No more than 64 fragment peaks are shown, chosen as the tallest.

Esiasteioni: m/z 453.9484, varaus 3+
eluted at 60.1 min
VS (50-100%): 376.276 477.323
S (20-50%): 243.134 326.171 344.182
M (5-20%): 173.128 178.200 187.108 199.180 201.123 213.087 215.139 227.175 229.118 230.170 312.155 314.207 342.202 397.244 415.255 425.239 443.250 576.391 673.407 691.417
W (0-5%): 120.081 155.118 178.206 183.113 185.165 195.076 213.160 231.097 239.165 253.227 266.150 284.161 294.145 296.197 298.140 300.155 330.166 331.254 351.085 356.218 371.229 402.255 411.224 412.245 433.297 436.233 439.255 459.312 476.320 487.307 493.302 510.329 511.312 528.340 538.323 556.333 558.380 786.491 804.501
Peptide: LETVILDVTK(+229.16)
Assignment confidence: 0.99
Close rivals: none
Modifications: a TMT 6/10/11-plex tag on K10
Bond coverage: 8 of 9
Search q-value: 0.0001
Precursor neutral mass: 1358.823 Da
Fragment annotation: int TV-CO (173.128); int TV-H2O (183.113); int VI-CO (185.165); int IL-CO (199.180); int TV (201.123); int ET-H2O (213.087); int VI (213.160); a2 (215.139); int IL (227.175); int LD (229.118); cleaved tag (230.170); int ET (231.097); y2 2+ (239.165); b2 (243.134); int TVI-H2O (296.197); int ETV-H2O (312.155); int TVI (314.207); b3-H2O (326.171); int ETV (330.166); int ILD (342.202); b3 (344.182); y1 (376.276); a4 (415.255); b4-H2O (425.239); b4 (443.250); y2-H2O (459.312); y2 (477.323); a5 (528.340); b5-H2O (538.323); b5 (556.333); y3-H2O (558.380); y3 (576.391); y4-H2O (673.407); y4 (691.417); y5-H2O (786.491); y5 (804.501)

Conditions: Origin (species): Mus musculus. Experimental condition: run type: fraction series; material: liver; genotype: Hlcs floxed; time: 24 h fasted; tmt mix: eGFP-injected control and iCre-injected Hlcs liver knockout; fraction: 15. The proteins underwent trypsin digestion. Peptides were fragmented with HCD and the spectra were recorded on Orbitrap Fusion Lumos.